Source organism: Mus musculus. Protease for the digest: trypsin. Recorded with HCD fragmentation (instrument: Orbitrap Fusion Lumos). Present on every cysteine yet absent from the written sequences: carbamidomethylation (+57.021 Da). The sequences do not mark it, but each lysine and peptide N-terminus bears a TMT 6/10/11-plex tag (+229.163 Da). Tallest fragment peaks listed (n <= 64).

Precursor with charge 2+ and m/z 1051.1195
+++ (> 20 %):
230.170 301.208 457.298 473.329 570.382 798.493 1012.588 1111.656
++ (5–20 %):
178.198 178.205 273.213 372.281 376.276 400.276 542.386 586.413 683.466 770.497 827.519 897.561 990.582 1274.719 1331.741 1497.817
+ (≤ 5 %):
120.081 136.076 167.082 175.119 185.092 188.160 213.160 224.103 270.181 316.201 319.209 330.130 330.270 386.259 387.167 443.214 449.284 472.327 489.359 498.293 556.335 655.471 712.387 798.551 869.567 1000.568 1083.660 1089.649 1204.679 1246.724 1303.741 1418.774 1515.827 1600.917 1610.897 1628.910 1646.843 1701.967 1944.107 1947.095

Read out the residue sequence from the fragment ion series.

The precursor sits at m/z 1051.1195 with charge 2+, so the neutral mass is 2100.224 Da.

y ions read from the C-terminal end; the starting point is water plus a proton (19.018):
y1 376.276: +357.258 = K(+229.16)
y2 473.329: +97.053 = P
y3 586.413: +113.084 = L/I
y5 770.497: +184.084 = a gap consistent with P + S
y6 827.519: +57.022 = G
y7 990.582: +163.063 = Y
y8 1089.649: +99.067 = V
y9 1204.679: +115.030 = D
y10 1303.741: +99.062 = V
y11 1418.774: +115.033 = D
y? 1701.967: +283.193 = a gap that this step does not resolve
From the end of the y ladder to the whole peptide (MH+): 399.26 = a gap consistent with A + V, or G + L/I, after taking off the terminal +229.16

b ions read from the N-terminal end; the starting point is a proton (1.007):
b1 301.208: +300.201 = A with the terminal +229.16
b2 400.276: +99.068 = V
b3 457.298: +57.022 = G
b4 570.382: +113.084 = L/I
b5 683.466: +113.084 = L/I
b6 798.493: +115.027 = D
b7 897.561: +99.068 = V
b8 1012.588: +115.027 = D
b9 1111.656: +99.068 = V
b10 1274.719: +163.063 = Y
b11 1331.741: +57.022 = G
b13 1515.827: +184.086 = a gap consistent with P + S
b14 1628.910: +113.083 = L/I
Final b -> MH+ less water: 454.31 = a gap consistent with K(+229.16) + P

Putting the steps together: AVGLLDVDVYG<gap 184.086>LPK. This is not a full sequence. Mass does not tell L from I, so L stands for either.

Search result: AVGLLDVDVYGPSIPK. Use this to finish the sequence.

184.086: PS, 184.085 by calculation
The peptide's calculated mass is 2100.224 Da.

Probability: 0.99
Fragment ions: Y immonium at 136.08, int(PS-H2O) at 167.08, int(PS) at 185.09, intact tag at 230.17, int(VGL) at 270.18, a1 at 273.21, b1 at 301.21, int(DVD) at 330.13, a2 at 372.28, y1 at 376.28, b2 at 400.28, int(LDVD) at 443.21, b3 at 457.30, y2 at 473.33, a4 at 542.39, b4 at 570.38, y3 at 586.41, a5 at 655.47, b5 at 683.47, y5 at 770.50, b6 at 798.49, y6 at 827.52, a7 at 869.57, b7 at 897.56, y7 at 990.58, b8 at 1012.59, a9 at 1083.66, y8 at 1089.65, b9 at 1111.66, y9 at 1204.68, a10 at 1246.72, b10 at 1274.72, y10 at 1303.74, b11 at 1331.74, y11 at 1418.77, b13-H2O at 1497.82, b13 at 1515.83, a14 at 1600.92, b14-H2O at 1610.90, b14 at 1628.91, y14 at 1701.97